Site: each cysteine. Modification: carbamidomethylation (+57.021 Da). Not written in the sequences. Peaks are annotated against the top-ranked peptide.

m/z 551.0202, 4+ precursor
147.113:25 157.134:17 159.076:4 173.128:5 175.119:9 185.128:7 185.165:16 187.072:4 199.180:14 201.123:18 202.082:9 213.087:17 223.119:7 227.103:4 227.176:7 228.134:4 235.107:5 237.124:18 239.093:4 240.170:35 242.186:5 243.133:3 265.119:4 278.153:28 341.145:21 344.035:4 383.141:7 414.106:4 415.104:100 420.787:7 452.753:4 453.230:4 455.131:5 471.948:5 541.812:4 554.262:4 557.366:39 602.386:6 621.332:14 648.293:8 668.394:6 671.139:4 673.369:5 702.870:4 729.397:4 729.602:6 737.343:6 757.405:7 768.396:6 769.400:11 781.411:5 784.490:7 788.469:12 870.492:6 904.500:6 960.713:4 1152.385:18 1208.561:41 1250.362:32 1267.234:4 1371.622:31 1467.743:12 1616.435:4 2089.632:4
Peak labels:
147.113	y1 +K
278.153	y2 +M
621.332	y5 +ETI
768.396	y6 +F
453.230	y7++ +H
554.262	y9++ +SD
1208.561	y10 +T
1371.622	y11 +Y
242.186	b2 +IK
729.397	b6
341.145	internal PDQ
Interpretation: IKPDQFTYTSDHFETIMK (prob. 0.99)
Elemental formula: C100H149N23O31S
Calculated monoisotopic mass: 2200.0511 Da
Precursor error: +0.3 ppm
Intensity explained: 25%
From protein: Bifunctional glutamate/proline--tRNA ligase (Eprs1, Q8CGC7)
Location: 261-278
Measured neutral mass: 2200.052 Da
Specificity: one end was not made by the enzyme
Order not shown by the fragments: I1-K2, P3-F6, S10-D11, E14-I16

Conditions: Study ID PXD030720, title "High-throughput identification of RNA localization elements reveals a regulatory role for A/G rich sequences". The material is from Mus musculus. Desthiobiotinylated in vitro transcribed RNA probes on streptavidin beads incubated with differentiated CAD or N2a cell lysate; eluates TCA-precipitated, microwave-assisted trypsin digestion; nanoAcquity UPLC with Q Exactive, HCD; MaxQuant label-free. Recorded for this sample: material: RNA pull-down eluate from differentiated neuronal cell lysate; extract: desthiobiotinylated RNA affinity purification. Cleaved with trypsin. Instrument: Q Exactive HF. Multiply charged fragments may be listed at their singly charged m/z, since the data were charge-deconvoluted.